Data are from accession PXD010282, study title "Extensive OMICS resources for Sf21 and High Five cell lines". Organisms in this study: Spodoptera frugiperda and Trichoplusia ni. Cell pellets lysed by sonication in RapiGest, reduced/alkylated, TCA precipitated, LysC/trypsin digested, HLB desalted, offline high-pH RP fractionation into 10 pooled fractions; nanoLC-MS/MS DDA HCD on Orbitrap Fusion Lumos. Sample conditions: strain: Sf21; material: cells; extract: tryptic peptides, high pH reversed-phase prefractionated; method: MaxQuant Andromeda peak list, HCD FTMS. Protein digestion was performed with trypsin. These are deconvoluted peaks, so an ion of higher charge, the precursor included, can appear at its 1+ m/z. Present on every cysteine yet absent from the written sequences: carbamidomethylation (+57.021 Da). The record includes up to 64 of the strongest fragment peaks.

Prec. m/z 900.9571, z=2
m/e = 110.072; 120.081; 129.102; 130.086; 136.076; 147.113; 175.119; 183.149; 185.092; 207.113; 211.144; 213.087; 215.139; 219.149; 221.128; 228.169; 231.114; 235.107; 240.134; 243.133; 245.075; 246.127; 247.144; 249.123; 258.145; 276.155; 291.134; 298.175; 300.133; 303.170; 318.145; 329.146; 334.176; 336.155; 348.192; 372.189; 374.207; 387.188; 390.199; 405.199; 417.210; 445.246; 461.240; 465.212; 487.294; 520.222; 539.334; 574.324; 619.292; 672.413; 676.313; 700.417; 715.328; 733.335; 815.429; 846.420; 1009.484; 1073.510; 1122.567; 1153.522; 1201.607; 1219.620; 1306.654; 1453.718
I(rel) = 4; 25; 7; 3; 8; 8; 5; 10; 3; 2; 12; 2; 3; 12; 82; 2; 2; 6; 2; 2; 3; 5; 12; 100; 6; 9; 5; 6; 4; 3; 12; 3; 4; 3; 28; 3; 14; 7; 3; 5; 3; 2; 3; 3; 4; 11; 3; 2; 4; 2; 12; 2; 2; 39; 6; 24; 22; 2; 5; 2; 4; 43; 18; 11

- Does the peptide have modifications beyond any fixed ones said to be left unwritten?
  No, none.

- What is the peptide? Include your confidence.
  1. TFVFSPLYLGGVDEEK (very strong, 99%)

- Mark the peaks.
  249.123 -> b2, 221.128 -> a2, 1219.620 -> y11, 733.335 -> y7, 348.192 -> b3, 120.081 -> immonium F, 846.420 -> y8, 1009.484 -> y9, 1306.654 -> y12, 374.207 -> internal PLY, 676.313 -> y6, 247.144 -> internal FV, 211.144 -> internal PL, 219.149 -> internal FV-28, 1453.718 -> y13, 520.222 -> y4, 183.149 -> internal PL-28, 276.155 -> y2, 147.113 -> y1, 136.076 -> immonium Y, 129.102 -> y1-18, 387.188 -> y3-18, 235.107 -> internal FS, 258.145 -> y2-18, 298.175 -> internal SPL, 1122.567 -> y10, 405.199 -> y3, 334.176 -> internal VFS, 619.292 -> y5, 487.294 -> internal PLYL, 1201.607 -> y11-18, 130.086 -> y1-17, 461.240 -> internal SPLY, 329.146 -> internal GGVD, 245.075 -> internal DE, 185.092 -> internal SP, 715.328 -> y7-18, 207.113 -> internal FS-28, 445.246 -> internal FSPL, 231.114 -> b2-18

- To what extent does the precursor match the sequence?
  The calculated m/z comes out at 900.9564, for an error of +0.8 ppm.

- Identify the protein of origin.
  Seipin (LOC118277023, A0A9R0DFK5, Spodoptera frugiperda), residues 179 to 194; number of other genes with the same peptide: 1.

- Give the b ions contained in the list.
  b2 and b3.